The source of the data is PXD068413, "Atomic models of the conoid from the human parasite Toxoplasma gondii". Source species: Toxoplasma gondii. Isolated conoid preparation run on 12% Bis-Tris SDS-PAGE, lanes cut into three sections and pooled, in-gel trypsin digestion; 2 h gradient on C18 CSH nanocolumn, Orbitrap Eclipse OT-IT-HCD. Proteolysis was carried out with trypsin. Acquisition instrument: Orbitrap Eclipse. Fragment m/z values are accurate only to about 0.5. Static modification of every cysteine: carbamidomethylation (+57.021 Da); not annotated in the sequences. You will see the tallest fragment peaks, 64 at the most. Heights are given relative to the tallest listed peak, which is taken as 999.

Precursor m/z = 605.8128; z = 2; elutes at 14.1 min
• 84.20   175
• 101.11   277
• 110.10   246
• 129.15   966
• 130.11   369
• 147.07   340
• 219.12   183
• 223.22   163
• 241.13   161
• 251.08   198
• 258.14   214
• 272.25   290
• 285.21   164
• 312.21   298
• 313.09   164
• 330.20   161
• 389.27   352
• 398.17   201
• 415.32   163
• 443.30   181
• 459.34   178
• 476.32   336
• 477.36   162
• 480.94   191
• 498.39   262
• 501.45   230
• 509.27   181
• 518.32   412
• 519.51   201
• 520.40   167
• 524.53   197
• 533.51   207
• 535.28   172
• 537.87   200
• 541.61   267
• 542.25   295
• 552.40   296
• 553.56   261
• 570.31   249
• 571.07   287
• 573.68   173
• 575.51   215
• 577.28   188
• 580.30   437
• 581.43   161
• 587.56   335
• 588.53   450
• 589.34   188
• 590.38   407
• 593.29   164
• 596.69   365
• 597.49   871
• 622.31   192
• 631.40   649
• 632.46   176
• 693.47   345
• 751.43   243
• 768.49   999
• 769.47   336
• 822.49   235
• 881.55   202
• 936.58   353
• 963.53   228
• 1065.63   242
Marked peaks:
mz,ion
101.11,a2
110.10,imm H
129.15,b2
147.07,y1
312.21,b4-H2O
330.20,b4
389.27,y3
415.32,a5
443.30,b5
498.39,y8++
518.32,y4
570.31,y10++
580.30,b6
581.43,b6 iso1
596.69,precursor-H2O++
631.40,y5
632.46,y5 iso1
693.47,b7
751.43,y6-NH3
768.49,y6
769.47,y6 iso1
822.49,b8
881.55,y7
936.58,b9
1065.63,y9-NH3
Hits:
#1 AGSNLHLENQK, 99%
Modifications: none; Molecular formula: C50H83N17O18; Matched intensity: 48%; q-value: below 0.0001; Residues whose order the peaks leave open: none